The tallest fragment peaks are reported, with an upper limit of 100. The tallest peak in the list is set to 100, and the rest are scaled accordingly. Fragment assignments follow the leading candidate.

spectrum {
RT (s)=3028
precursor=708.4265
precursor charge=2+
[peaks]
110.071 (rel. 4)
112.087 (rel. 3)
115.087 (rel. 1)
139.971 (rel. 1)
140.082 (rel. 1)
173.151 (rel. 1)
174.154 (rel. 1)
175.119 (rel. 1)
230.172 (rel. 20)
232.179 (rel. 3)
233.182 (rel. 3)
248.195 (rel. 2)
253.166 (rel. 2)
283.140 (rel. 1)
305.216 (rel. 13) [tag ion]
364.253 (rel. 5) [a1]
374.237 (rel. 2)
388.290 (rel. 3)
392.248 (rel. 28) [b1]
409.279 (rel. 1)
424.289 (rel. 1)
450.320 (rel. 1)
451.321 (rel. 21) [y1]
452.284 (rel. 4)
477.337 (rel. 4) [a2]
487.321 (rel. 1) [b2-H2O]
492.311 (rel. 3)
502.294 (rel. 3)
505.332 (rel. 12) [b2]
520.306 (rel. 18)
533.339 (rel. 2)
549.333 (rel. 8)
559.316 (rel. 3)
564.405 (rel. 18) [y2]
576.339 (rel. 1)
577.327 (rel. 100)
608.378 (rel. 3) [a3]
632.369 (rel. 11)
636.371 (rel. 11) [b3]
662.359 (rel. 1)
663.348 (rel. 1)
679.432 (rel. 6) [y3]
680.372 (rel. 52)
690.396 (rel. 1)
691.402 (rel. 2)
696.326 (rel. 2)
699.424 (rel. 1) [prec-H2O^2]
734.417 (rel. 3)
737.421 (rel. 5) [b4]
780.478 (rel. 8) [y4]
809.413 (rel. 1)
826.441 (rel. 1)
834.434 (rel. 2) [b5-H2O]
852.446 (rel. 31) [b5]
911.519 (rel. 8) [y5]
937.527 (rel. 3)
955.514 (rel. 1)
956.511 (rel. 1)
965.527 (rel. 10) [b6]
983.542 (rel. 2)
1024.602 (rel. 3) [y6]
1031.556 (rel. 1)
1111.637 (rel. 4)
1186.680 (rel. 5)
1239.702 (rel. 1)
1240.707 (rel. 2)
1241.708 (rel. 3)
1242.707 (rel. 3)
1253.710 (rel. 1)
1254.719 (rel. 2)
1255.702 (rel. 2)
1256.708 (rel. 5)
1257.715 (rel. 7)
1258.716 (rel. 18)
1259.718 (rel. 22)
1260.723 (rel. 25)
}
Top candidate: [+304.2071]-SIMTDIK[+304.2071]
Match confidence: 99%
Precursor mass error: +2.4 ppm
Intensity explained: 34%
Bonds covered: 6 of 6
Source protein: Cytoplasmic dynein 2 heavy chain 1 (DYNC2H1, Q8NCM8)
Stretches of unproven order: none

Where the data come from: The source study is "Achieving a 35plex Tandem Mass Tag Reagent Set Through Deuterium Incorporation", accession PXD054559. The specimen is from Homo sapiens. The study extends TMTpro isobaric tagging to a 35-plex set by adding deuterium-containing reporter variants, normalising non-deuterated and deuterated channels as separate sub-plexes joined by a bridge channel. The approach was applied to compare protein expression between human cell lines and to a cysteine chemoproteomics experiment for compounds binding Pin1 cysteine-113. The sample: material: cells. The peptides result from digestion with trypsin. Note that fragmentation was by HCD.